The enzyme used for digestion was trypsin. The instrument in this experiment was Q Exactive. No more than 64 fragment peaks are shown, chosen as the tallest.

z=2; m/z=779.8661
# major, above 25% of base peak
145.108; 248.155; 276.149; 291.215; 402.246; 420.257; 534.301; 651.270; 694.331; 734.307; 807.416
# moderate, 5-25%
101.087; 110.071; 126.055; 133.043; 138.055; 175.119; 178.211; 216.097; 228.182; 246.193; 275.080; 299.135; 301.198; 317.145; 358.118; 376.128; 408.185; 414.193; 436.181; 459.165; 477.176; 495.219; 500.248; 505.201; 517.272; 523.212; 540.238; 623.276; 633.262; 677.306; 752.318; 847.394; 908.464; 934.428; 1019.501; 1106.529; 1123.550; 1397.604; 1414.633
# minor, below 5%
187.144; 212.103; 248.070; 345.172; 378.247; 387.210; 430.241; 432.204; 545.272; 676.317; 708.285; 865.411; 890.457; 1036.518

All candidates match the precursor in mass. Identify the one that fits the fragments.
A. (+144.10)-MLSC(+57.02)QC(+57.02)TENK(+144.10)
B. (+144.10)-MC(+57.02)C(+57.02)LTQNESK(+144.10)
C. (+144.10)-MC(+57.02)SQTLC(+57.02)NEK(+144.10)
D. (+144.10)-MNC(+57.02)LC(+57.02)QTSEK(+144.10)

Best fit: C

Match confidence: secure, 99%
Identified fragments: 291.215: y1 | 145.108: intact tag | 694.331: y4 | 534.301: y3 | 276.149: b1 | 651.270: b4 | 420.257: y2 | 402.246: y2-H2O | 734.307: b5-H2O | 248.155: a1 | 807.416: y5 | 436.181: b2 | 908.464: y6 | 505.201: b3-H2O | 523.212: b3 | 408.185: a2 | 752.318: b5 | 633.262: b4-H2O | 623.276: a4 | 133.043: C(cam) immonium | 495.219: a3 | 517.272: y3-NH3 | 677.306: y4-NH3 | 1123.550: y8 | 216.097: internal SQ | 299.135: internal SQT-H2O | 317.145: internal SQT | 847.394: b6-H2O | 275.080: internal C(+57.02)N | 376.128: internal C(+57.02)SQ | 477.176: internal C(+57.02)SQT | 358.118: internal C(+57.02)SQ-H2O | 1019.501: y7-NH3 | 1106.529: y8-NH3 | 865.411: b6 | 1036.518: y7 | 248.070: internal C(+57.02)S | 676.317: y4-H2O | 890.457: y6-H2O